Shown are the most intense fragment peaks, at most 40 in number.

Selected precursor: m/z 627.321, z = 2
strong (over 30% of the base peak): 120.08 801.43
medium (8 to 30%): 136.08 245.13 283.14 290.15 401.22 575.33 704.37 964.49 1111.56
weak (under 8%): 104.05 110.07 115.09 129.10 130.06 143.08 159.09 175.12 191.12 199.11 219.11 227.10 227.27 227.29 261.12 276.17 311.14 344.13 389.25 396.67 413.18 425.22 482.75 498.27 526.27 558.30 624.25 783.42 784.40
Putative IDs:
#1 AAFYPEWLTR (confidence 0.99)
Elemental formula: C61H84N14O15; Theoretical neutral mass: 1252.6241 Da; Share of listed intensity explained: 91%; Cleavage: one end was not made by the enzyme
Labelled peaks:
m/z 115.09: a2
m/z 120.08: imm F
m/z 136.08: imm Y
m/z 143.08: b2
m/z 159.09: imm W
m/z 175.12: y1
m/z 191.12: internal-AF-CO
m/z 199.11: internal-PE-CO
m/z 219.11: internal-AF
m/z 227.10: internal-PE
m/z 261.12: internal-YP
m/z 276.17: y2
m/z 283.14: internal-FY-CO
m/z 290.15: b3
m/z 311.14: internal-FY
m/z 389.25: y3
m/z 401.22: y6++
m/z 413.18: internal-PEW
m/z 482.75: y7++
m/z 526.27: internal-PEWL
m/z 558.30: y4-NH3
m/z 575.33: y4
m/z 704.37: y5
m/z 783.42: y6-H2O
m/z 784.40: y6-NH3
m/z 801.43: y6
m/z 964.49: y7
m/z 1111.56: y8

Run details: enzyme=trypsin. Fragmentation technique: HCD.